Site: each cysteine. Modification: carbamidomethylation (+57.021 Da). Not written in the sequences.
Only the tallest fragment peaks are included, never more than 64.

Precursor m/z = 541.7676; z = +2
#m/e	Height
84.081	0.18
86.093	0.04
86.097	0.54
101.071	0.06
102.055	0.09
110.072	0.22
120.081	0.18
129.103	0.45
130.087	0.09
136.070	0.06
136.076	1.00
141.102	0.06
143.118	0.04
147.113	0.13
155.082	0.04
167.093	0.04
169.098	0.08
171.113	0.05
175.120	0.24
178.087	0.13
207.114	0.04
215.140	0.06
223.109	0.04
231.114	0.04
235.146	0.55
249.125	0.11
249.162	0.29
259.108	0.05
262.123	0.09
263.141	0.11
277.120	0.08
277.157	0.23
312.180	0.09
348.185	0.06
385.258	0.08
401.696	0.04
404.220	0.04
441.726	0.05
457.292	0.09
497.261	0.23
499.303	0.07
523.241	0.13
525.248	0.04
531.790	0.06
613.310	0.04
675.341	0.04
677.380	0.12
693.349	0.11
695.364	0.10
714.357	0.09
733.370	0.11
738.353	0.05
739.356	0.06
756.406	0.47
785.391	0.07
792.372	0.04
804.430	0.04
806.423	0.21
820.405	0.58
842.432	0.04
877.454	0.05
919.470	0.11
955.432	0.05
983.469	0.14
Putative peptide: VYSSM[+15.9949]NPLR
Confidence in the match: 99%
Close rivals: none found
Mods: oxidation on M5
Calculated mass: 1081.5226 Da
Error: -1.8 ppm
Bonds covered: 6 of 8
Precursor neutral mass: 1081.521 Da
Interpreted peaks: immonium Y at 136.076 | y7 at 820.405 | a2 at 235.146 | immonium L/I at 86.097 | y7-CH4SO at 756.406 | y1 at 175.120 | y8 at 983.469 | y8-CH4SO at 919.470 | b2 at 263.141 | y6 at 733.370 | y3 at 385.258 | y4 at 499.303 | y7-H2O 2+ at 401.696

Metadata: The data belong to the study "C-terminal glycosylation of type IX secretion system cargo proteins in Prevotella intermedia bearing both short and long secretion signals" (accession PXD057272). Organism(s): Prevotella intermedia ATCC 25611 = DSM 20706. Sample details: strain: ATCC 25611; medium: brain-heart infusion and tryptic soy broth with hemin, vitamin K and cysteine; time: 24 h growth. Digestion protease: trypsin. These spectra were measured on Orbitrap Fusion Lumos.